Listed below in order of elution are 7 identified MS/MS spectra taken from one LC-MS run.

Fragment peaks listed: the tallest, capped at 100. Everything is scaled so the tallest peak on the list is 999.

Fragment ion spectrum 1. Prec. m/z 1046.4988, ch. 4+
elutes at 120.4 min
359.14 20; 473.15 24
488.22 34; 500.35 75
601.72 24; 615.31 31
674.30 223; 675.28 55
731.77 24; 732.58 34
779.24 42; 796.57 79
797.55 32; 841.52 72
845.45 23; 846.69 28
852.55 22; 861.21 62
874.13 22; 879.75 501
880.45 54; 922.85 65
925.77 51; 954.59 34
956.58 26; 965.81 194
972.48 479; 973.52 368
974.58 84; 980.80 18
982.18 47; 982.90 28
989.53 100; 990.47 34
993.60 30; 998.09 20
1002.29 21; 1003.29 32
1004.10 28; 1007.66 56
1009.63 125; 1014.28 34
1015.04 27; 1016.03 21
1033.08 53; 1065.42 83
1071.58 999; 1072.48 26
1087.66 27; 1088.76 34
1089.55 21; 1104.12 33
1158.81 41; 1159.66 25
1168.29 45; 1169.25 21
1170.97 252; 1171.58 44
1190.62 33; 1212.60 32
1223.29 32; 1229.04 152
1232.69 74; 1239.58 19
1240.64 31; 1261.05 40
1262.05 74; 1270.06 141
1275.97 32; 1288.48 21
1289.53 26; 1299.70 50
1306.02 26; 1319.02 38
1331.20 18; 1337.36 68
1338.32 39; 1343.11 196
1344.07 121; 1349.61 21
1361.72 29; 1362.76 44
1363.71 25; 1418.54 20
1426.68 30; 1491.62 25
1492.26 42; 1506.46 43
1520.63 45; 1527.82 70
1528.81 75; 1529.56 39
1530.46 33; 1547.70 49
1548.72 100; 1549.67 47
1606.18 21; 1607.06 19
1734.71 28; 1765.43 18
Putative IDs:
1. (+229.16)-EEADGNK(+229.16)MEEEEGAK(+229.16)GEDEEMADPMEDVIIR - almost certain, 99%
Annotated peaks: 500.35 y4+ | 615.31 y5+ | 972.48 y8+ | 1087.66 y9+ | 1289.53 y11+ | 1418.54 y12+ | 1547.70 y13+ | 1170.97 y27+++ | 359.14 b1+ | 488.22 b2+ | 674.30 b4+ | 845.45 b6+ | 989.53 b14++ | 879.75 b18+++ | 965.81 b20+++ | 1009.63 b21+++ | 1548.72 b22++ | 1606.18 b23++ | 1071.58 b23+++ | 1065.42 b23-H2O+++ | 1270.06 y30-NH3+++ or y30-H2O+++ | 675.28 b4+ 13C | 973.52 y8+ 13C

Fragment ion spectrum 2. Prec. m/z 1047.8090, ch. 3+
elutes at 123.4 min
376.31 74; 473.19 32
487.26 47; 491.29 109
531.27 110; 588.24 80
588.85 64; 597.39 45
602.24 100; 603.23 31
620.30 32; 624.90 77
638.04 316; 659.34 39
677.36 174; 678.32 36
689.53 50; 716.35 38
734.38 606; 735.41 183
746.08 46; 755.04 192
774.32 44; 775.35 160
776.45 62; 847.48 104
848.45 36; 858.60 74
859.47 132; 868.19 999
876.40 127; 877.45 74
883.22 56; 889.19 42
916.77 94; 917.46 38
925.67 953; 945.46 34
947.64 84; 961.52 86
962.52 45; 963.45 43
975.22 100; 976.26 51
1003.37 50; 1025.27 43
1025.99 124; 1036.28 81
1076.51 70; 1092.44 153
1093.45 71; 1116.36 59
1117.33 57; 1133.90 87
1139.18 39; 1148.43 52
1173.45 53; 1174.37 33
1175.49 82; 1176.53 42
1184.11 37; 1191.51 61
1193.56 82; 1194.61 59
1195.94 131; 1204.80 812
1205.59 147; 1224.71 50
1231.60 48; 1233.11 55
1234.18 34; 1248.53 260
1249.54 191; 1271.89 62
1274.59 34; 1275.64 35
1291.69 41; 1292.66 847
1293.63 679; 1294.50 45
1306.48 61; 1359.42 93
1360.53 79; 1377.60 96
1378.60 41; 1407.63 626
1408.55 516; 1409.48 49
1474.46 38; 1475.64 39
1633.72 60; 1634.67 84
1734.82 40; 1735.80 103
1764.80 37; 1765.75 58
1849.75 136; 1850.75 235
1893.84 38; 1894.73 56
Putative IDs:
1. (+229.16)-GEDPFTSETVDPEMEGDDNLGGEDK(+229.16) - almost certain, 99%
Annotated peaks: 376.31 y1+ | 491.29 y2+ | 620.30 y3+ | 677.36 y4+ | 734.38 y5+ | 847.48 y6+ | 961.52 y7+ | 1076.51 y8+ | 1191.51 y9+ | 1248.53 y10+ | 624.90 y10++ | 1377.60 y11+ | 755.04 y12++ | 1734.82 y14+ | 868.19 y14++ | 1849.75 y15+ | 925.67 y15++ | 975.22 y16++ | 1133.90 y19++ | 1184.11 y20++ | 531.27 b3+ | 775.35 b5+ | 876.40 b6+ | 1092.44 b8+ | 1193.56 b9+ | 1292.66 b10+ | 1407.63 b11+ | 1633.72 b13+ | 1764.80 b14+ | 1893.84 b15+ | 947.64 b15++ | 1204.80 b20++ | 1233.11 b21++ | 602.24 y3-H2O+ | 659.34 y4-H2O+ | 716.35 y5-H2O+ | 1173.45 y9-H2O+ | 1231.60 y10-NH3+ | 945.46 b7-H2O+ | 1274.59 b10-H2O+ | 603.23 y3-H2O+ 13C | 678.32 y4+ 13C | 735.41 y5+ 13C | 776.45 b5+ 13C | 877.45 b6+ 13C | 962.52 y7+ 13C | 1093.45 b8+ 13C | 1174.37 y9-H2O+ 13C | 1194.61 b9+ 13C | 1249.54 y10+ 13C | 1293.63 b10+ 13C | 1378.60 y11+ 13C | 1408.55 b11+ 13C

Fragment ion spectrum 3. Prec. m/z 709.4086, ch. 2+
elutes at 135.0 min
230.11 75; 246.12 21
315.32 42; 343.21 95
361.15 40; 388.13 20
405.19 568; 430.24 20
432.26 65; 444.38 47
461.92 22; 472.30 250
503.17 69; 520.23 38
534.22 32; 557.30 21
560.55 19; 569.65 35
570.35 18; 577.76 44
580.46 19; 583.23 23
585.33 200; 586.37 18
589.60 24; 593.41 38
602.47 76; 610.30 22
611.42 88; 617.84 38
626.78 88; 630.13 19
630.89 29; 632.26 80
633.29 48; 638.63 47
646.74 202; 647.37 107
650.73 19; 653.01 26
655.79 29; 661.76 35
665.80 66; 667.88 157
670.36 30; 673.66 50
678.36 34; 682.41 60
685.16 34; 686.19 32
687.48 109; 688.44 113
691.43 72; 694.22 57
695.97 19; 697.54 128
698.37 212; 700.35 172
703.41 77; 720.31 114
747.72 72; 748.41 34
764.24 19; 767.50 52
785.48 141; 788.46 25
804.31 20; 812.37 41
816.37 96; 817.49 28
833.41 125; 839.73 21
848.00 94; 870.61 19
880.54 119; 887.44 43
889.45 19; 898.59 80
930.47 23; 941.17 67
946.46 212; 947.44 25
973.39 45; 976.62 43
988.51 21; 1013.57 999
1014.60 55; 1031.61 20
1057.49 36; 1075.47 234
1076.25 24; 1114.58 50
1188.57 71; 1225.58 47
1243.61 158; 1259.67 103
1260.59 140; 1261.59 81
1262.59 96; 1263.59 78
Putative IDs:
1. (+229.16)-LELLSIDTER - almost certain, 99%
Annotated peaks: 405.19 y3+ | 520.23 y4+ | 720.31 y6+ | 833.41 y7+ | 946.46 y8+ | 1075.47 y9+ | 343.21 b1+ | 472.30 b2+ | 585.33 b3+ | 698.37 b4+ | 785.48 b5+ | 898.59 b6+ | 1013.57 b7+ | 1114.58 b8+ | 1243.61 b9+ | 388.13 y3-NH3+ | 503.17 y4-NH3+ | 816.37 y7-NH3+ | 1057.49 y9-H2O+ | 767.50 b5-H2O+ | 880.54 b6-H2O+ | 1225.58 b9-H2O+ | 315.32 a1+ | 557.30 a3+ | 670.36 a4+ | 700.35 parent-H2O++ | 586.37 b3+ 13C | 817.49 y7-NH3+ 13C | 947.44 y8+ 13C | 1014.60 b7+ 13C

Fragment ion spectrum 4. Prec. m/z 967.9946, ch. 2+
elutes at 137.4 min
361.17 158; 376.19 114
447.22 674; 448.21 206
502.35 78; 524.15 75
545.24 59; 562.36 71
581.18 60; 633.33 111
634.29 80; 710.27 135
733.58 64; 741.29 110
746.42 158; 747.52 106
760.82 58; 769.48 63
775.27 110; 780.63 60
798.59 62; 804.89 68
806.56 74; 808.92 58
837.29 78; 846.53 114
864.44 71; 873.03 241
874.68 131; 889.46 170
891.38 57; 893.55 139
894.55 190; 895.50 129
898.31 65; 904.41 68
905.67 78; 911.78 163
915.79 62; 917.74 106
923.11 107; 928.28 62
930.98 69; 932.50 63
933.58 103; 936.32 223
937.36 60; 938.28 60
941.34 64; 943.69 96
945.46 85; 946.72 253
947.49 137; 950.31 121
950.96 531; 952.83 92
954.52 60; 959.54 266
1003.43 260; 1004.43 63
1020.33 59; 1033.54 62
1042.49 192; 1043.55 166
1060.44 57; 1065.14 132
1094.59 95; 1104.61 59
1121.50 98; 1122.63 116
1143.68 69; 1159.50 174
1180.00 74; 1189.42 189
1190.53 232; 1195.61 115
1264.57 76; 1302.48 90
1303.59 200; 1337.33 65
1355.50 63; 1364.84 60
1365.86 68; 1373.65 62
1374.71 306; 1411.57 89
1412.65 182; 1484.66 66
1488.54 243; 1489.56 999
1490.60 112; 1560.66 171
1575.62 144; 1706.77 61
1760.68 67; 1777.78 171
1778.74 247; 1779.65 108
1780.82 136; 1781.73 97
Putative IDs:
1. (+229.16)-MYGC(+57.02)TEAFLADAK(+229.16) - almost certain, 99%
Annotated peaks: 376.19 y1+ | 447.22 y2+ | 562.36 y3+ | 633.33 y4+ | 746.42 y5+ | 893.55 y6+ | 1411.57 y11+ | 361.17 b1+ | 524.15 b2+ | 581.18 b3+ | 741.29 b4+ | 1042.49 b7+ | 1189.42 b8+ | 1302.48 b9+ | 1373.65 b10+ | 1488.54 b11+ | 545.24 y3-NH3+ | 1355.50 b10-H2O+ | 448.21 y2+ 13C

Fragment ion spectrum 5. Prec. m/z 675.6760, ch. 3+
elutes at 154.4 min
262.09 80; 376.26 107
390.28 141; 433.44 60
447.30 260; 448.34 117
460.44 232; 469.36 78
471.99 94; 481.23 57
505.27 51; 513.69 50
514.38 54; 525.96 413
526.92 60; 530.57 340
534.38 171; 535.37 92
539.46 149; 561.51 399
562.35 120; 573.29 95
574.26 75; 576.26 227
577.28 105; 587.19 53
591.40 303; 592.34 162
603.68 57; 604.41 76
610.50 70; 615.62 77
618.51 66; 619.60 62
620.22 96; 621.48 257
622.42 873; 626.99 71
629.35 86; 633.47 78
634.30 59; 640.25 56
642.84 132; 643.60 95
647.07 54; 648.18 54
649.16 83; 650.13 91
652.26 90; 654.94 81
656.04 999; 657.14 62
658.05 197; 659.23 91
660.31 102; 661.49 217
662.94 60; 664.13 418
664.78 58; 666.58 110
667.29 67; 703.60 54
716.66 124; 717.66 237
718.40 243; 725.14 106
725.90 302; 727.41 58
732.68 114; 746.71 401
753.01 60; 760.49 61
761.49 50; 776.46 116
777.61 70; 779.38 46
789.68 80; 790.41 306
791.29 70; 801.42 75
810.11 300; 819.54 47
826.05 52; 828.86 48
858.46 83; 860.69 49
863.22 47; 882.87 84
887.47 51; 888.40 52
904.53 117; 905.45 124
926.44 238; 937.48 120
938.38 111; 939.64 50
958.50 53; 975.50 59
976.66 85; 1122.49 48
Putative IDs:
1. (+229.16)-EM(+15.99)C(+57.02)LSALANLTWQSR - highly likely, 90%
Annotated peaks: 262.09 y2+ | 390.28 y3+ | 576.26 y4+ | 790.41 y6+ | 904.53 y7+ | 975.50 y8+ | 760.49 y13++ | 779.38 b4+ | 937.48 b6+ | 525.96 b7++ | 561.51 b8++ | 926.44 b14++ | 660.31 y5-NH3+ | 577.28 y4+ 13C | 791.29 y6+ 13C

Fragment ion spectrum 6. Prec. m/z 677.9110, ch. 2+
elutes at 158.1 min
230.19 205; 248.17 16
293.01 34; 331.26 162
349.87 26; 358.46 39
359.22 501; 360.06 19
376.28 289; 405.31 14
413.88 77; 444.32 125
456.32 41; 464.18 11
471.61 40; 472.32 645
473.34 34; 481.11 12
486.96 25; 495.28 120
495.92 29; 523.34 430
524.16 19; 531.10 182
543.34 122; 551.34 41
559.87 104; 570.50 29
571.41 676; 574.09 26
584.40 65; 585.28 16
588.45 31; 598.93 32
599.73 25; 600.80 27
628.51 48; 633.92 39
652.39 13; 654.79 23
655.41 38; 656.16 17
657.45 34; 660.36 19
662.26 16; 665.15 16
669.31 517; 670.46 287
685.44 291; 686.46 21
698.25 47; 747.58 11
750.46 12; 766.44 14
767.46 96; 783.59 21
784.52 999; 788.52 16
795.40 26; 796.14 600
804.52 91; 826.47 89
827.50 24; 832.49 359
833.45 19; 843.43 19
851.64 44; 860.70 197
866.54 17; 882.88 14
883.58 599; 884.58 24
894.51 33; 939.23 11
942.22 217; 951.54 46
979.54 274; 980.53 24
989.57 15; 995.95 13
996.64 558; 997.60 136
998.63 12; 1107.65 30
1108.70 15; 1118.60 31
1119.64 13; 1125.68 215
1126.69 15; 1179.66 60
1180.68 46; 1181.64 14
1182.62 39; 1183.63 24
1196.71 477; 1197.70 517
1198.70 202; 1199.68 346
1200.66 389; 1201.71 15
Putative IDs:
1. (+229.16)-ELVNFFK(+229.16) - almost certain, 99%
Annotated peaks: 376.28 y1+ | 523.34 y2+ | 670.46 y3+ | 784.52 y4+ | 883.58 y5+ | 996.64 y6+ | 359.22 b1+ | 472.32 b2+ | 571.41 b3+ | 685.44 b4+ | 832.49 b5+ | 979.54 b6+ | 767.46 y4-NH3+ | 331.26 a1+ | 444.32 a2+ | 543.34 a3+ | 657.45 a4+ | 804.52 a5+ | 951.54 a6+ | 669.31 parent-H2O++ | 360.06 b1+ 13C | 473.34 b2+ 13C | 524.16 y2+ 13C | 686.46 b4+ 13C | 833.45 b5+ 13C | 884.58 y5+ 13C | 980.53 b6+ 13C | 997.60 y6+ 13C

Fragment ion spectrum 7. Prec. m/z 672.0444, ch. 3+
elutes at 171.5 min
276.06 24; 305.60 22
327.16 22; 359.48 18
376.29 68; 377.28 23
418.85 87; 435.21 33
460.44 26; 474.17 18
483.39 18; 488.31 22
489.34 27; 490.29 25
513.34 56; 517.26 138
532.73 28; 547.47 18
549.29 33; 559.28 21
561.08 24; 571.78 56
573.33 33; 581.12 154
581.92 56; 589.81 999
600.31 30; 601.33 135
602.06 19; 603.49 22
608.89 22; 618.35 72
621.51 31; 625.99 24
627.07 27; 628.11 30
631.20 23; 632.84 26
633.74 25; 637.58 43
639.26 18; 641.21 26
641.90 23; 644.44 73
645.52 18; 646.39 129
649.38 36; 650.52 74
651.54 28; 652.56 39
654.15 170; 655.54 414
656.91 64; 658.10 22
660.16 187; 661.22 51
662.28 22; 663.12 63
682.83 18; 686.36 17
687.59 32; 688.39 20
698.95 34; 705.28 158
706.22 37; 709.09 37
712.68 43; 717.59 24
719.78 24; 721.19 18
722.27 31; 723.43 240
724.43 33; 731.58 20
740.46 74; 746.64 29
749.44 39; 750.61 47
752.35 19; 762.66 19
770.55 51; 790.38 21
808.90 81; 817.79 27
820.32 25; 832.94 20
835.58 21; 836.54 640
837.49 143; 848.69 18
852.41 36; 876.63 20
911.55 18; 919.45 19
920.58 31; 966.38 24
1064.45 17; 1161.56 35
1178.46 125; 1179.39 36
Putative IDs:
1. (+229.16)-VLAPILPDNFSTPTGSR - almost certain, 99%
Annotated peaks: 517.26 y5+ | 618.35 y6+ | 705.28 y7+ | 852.41 y8+ | 966.38 y9+ | 1178.46 y11+ | 589.81 y11++ | 513.34 b3+ | 723.43 b5+ | 836.54 b6+ | 418.85 b6++ | 655.54 b10++ | 600.31 y6-H2O+ | 601.33 y6-NH3+ | 646.39 y12++ or b10-H2O++ | 706.22 y7+ 13C | 724.43 b5+ 13C | 837.49 b6+ 13C | 1179.39 y11+ 13C

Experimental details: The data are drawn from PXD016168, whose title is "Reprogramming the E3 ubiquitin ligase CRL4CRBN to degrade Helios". The sample analysed here came from Homo sapiens. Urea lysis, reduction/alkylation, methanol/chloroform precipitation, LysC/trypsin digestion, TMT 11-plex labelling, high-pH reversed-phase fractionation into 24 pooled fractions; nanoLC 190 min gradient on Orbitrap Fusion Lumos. Digestion: trypsin. For these measurements the instrument was Orbitrap Fusion Lumos and fragmentation was done by CID. MS2 resolution: low (0.5 m/z tolerance).